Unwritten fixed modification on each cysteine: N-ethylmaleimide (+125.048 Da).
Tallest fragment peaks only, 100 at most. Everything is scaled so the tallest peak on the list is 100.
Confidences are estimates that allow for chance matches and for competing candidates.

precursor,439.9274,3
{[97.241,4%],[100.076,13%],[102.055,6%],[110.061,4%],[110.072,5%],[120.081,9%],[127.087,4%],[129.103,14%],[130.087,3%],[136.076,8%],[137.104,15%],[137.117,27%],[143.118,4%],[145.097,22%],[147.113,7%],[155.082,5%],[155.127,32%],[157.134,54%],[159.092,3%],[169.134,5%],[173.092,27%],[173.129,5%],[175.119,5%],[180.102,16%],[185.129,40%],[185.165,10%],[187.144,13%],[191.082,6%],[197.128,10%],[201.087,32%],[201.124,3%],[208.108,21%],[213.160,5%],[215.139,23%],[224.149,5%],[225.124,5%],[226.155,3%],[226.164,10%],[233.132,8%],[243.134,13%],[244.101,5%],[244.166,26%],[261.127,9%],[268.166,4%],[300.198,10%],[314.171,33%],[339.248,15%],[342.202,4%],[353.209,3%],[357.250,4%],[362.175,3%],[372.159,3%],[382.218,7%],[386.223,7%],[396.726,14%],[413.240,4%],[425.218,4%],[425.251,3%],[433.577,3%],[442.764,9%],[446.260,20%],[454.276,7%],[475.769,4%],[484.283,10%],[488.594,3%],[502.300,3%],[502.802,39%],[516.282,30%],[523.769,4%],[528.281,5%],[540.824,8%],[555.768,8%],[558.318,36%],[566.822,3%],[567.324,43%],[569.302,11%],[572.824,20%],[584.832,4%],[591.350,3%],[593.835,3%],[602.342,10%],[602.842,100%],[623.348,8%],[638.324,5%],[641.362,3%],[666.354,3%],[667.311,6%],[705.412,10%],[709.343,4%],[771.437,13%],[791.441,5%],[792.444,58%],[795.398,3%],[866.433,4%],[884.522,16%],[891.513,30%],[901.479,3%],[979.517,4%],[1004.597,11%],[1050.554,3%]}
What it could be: {"LAELVSK[Label:13C(6)15N(2)]DDLAK[Label:13C(6)15N(2)]": "near certain, 99%"}
Calculated mass: 1316.7522 Da
Precursor error: +6.2 ppm
Share of listed intensity explained: 59%
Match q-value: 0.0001
Neutral mass: 1316.760 Da
Fragment ions: {"imm. E": 102.055, "y1-H2O": 137.117, "y1": 155.127, "a2": 157.134, "int(AE-CO)": 173.092, "b2": 185.129, "int(LV-CO)": 185.165, "int(AE)": 201.087, "int(LV)": 213.160, "int(EL-CO)": 215.139, "int(SK[Label:13C(6)15N(2)])": 224.149, "int(EL-H2O)": 225.124, "y2": 226.164, "int(EL)": 243.134, "b3": 314.171, "y3": 339.248, "int(ELV)": 342.202, "y6++": 353.209, "y7++": 396.726, "int(AELV)": 413.240, "y8++": 446.260, "y4": 454.276, "y9++": 502.802, "y10-H2O++": 558.318, "y10++": 567.324, "y5": 569.302, "y11-H2O++": 593.835, "y11++": 602.842, "y6": 705.412, "y7": 792.444, "y8": 891.513, "b9": 979.517, "y9": 1004.597}

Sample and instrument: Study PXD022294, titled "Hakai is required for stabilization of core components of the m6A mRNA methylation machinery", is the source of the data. The sample originates from Drosophila melanogaster. Experimental condition: strain: S2R+; material: cells; silac mix: Hakai knockdown (heavy) vs lacZ control knockdown (light), forward. Peptides were produced with trypsin as the protease. Which instrument and fragmentation? Q Exactive Plus and HCD.